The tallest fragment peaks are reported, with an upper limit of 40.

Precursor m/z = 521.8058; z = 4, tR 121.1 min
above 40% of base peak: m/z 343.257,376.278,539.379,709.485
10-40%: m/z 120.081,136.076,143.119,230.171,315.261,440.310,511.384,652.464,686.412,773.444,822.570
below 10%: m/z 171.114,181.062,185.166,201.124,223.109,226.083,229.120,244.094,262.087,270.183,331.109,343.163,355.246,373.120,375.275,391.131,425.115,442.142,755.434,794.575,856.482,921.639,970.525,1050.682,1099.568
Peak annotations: 120.08 = imm(F) | 136.08 = imm(Y) | 143.12 = internal-LG-CO | 171.11 = internal-LG | 201.12 = internal-VE-CO | 226.08 = internal-EN-H2O | 229.12 = internal-VE | 230.17 = intact tag | 244.09 = internal-EN | 262.09 = internal-NM[+15.9949] | 270.18 = internal-VLG | 315.26 = a1 | 343.16 = internal-VEN | 343.26 = b1 | 373.12 = internal-ENM[+15.9949]-H2O | 376.28 = y1 | 391.13 = internal-ENM[+15.9949] | 440.31 = b2 | 511.38 = a3 | 539.38 = b3 | 652.46 = b4 | 686.41 = y3 | 709.49 = b5 | 755.43 = y4-H2O | 773.44 = y4 | 794.58 = a6 | 822.57 = b6 | 856.48 = y5-CH4SO | 921.64 = b7 | 970.53 = y6-CH4SO | 1050.68 = b8 | 1099.57 = y7-CH4SO
Rank 1: [+229.1629]-IPVLGLVENM[+15.9949]SYFK[+229.1629] (confidence 0.99)
Bond coverage: 11 of 13
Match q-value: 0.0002
Species: Desulfitobacterium hafniense

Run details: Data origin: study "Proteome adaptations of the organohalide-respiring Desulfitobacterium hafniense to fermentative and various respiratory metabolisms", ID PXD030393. Species: Desulfitobacterium hafniense DCB-2. The sample: strain: DCB-2; material: cells; extract: OFF-Gel peptide fraction; fraction: 07. The enzyme used for digestion was trypsin. Instrument = Orbitrap Fusion Lumos; fragmentation = HCD.